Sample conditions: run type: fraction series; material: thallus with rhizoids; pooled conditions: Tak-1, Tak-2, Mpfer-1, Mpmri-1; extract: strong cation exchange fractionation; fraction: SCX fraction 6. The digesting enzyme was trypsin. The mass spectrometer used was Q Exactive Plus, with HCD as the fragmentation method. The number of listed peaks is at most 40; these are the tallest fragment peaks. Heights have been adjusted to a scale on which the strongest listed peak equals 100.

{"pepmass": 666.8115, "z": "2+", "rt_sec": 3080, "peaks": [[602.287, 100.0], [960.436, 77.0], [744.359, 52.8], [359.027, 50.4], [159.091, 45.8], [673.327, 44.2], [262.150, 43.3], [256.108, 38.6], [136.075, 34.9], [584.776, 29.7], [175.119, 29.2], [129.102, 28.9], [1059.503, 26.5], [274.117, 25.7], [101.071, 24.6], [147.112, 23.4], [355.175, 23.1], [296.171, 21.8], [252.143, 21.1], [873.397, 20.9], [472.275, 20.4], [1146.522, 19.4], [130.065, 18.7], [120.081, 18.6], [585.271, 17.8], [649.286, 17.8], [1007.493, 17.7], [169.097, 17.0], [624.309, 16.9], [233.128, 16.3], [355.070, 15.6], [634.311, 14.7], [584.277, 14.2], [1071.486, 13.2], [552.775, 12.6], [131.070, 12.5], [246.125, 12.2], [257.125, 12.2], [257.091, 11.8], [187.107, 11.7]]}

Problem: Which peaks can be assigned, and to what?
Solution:
159.09 imm W
169.10 int AP
175.12 y1+
187.11 int SV
246.13 a2+
256.11 b2-H2O+
262.15 y2+
274.12 b2+
355.18 b3-H2O+
584.28 y6-H2O+
602.29 y6+
673.33 y7+
744.36 y8+
873.40 y9+
960.44 y10+
1059.50 y11+
1071.49 b11+
1146.52 y12+

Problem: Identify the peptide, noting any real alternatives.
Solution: WSVSEAAPAGDSR (near certain, 99%)

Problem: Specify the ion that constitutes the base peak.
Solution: m/z 602.287 is due to y6+, that is, the last 6 residues (PAGDSR), charge 1+.

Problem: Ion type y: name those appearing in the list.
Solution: y1, y2, y6, y7, y8, y9, y10, y11 and y12.